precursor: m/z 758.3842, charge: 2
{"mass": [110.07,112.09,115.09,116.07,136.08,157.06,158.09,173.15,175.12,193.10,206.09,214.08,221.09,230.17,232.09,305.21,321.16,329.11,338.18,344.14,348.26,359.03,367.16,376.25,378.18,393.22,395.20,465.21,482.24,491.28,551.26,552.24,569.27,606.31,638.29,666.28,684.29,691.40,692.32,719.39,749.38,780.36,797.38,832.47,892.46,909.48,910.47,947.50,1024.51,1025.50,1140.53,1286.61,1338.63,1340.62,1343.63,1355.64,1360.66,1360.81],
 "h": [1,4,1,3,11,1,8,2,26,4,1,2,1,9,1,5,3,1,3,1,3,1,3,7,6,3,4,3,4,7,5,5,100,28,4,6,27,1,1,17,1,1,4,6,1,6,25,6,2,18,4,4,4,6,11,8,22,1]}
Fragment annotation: y5 (569.27), b3 (606.31), y6 (684.29), y1 (175.12), y9 (1025.50), b4 (719.39), immonium Y (136.08), y1-NH3 (158.09), b2 (491.28), b1 (376.25), b6 (947.50), y6-H2O (666.28), b5 (832.47), y3-NH3 (378.18), y5-NH3 (552.24), y5-H2O (551.26), tag ion (305.21), y4 (482.24), y3 (395.20), y7 (797.38), immonium R-NH3 (112.09), y2-NH3 (321.16), a1 (348.26), y2 (338.18), y4-NH3 (465.21), a4 (691.40), precursor-H2O++ (749.38), int DDI (344.14), y7-NH3 (780.36), y8-H2O (892.46)
Peptide: (tmtpro)-ADDIIN(deam)SSGYR
Assignment confidence: 99%
Other candidates: none
Modified residues: a TMTpro tag on the N-terminus and deamidation on N6
Formula: C58[13C]7H103N15[15N]2O24
Calculated monoisotopic mass: 1514.7537 Da
Error: +0.1 ppm
Explained intensity: 71%
Bonds covered: 10 of 10
Organism: Homo sapiens

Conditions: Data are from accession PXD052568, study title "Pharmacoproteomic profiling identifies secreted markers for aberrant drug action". Material from Homo sapiens was analysed. The study profiled the effects of 46 drugs and 8 tool compounds with different levels of liver-injury concern on the secretome of HepaRG hepatocyte-like cells, using TMT-based proteomics. Intracellular thermal proteome profiling was used to link dysregulated mechanisms to extracellular markers. Experimental condition: strain: HepaRG. Proteins were subjected to digestion with trypsin.